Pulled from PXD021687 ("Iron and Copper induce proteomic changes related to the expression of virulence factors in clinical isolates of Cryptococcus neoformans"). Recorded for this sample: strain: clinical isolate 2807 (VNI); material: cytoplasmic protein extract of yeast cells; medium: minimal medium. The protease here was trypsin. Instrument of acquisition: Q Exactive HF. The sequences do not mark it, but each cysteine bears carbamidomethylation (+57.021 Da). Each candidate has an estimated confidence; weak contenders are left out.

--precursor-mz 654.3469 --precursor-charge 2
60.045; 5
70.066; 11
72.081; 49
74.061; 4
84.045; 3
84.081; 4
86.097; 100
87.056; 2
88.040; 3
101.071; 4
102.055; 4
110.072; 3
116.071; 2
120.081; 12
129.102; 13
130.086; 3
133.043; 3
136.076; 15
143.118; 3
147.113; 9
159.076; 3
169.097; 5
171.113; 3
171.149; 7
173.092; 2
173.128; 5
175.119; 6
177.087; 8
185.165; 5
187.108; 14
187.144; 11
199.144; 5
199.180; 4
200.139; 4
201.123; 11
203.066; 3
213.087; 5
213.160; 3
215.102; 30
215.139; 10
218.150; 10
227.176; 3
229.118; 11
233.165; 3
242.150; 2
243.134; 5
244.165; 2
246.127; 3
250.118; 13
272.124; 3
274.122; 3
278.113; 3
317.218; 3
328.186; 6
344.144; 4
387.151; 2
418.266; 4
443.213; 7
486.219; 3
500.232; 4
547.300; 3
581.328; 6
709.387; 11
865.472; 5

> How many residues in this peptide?
12 residues in total.

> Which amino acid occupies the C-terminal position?
The residue is lysine (K).

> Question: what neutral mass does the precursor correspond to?
It comes to 1306.679 Da, via (m/z − 1.00728) × 2.

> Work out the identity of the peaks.
147.113 [y1 +K], 218.150 [y2 +A], 317.218 [y3 +V], 418.266 [y4 +T], 581.328 [y5 +Y], 709.387 [y6 +Q], 865.472 [y8 +GV], 547.300 [y10++ +ID], 215.102 [b2 +VD], 328.186 [b3 +I], 443.213 [b4 +D], 500.232 [b5 +G], 129.102 [y1-H2O], 130.086 [y1-NH3], 200.139 [y2-H2O], 201.123 [y2-NH3], 187.108 [a2], 143.118 [int(VA-CO)], 171.113 [int(VA)], 229.118 [int(DI)], 272.124 [int(DGV)], 344.144 [int(DID)], 72.081 [Imm-V], 74.061 [Imm-T], 84.045 [Imm-Q-NH3], 84.081 [Imm-K-NH3], 86.097 [Imm-L/I], 88.040 [Imm-D], 101.071 [Imm-Q], 136.076 [Imm-Y]

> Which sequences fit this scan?
VDIDGVQYTVAK - 0.99

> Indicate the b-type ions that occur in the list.
b2, b3, b4 and b5.

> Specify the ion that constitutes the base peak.
m/z 86.097 is labelled Imm-L/I, which refers to the immonium ion of leucine or isoleucine.

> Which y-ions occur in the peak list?
y1, y2, y3, y4, y5, y6, y8 and y10.

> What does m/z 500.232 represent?
The m/z 500.232 peak is b5, meaning the first 5 residues (VDIDG), charge 1+.